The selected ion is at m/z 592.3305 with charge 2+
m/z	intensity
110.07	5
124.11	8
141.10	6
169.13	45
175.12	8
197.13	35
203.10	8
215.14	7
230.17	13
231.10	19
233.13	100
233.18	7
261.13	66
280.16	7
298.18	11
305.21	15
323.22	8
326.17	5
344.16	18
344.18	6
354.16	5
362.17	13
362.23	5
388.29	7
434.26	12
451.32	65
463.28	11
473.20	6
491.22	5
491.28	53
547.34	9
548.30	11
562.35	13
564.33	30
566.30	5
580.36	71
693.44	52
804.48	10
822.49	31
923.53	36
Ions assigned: 197.13 -> b2-CH4SO; 203.10 -> int TE-CO; 215.14 -> int LT; 231.10 -> int TE; 233.13 -> a2; 261.13 -> b2; 298.18 -> b3-CH4SO; 305.21 -> intact tag; 326.17 -> int LTE-H2O; 344.16 -> b3-H2O; 344.18 -> int LTE; 362.17 -> b3; 451.32 -> y1; 473.20 -> b4-H2O; 491.22 -> b4; 562.35 -> y2-H2O; 580.36 -> y2; 693.44 -> y3; 804.48 -> y4-H2O; 822.49 -> y4; 923.53 -> y5
Ranked matches: {"M[+15.9949]LTELEK[+304.2071]": "99%"}
Molecular formula: C45[13C]7H91N9[15N]2O17S | Precursor mass error: -2.2 ppm | Matched intensity: 70% | Bonds covered: 5 of 6 | Source protein: Protein S100-A8 (S100A8, P05109)

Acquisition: Sample from Homo sapiens. Digestion enzyme: trypsin. The peptide ions were fragmented by HCD; the mass spectrometer was Orbitrap Exploris 480.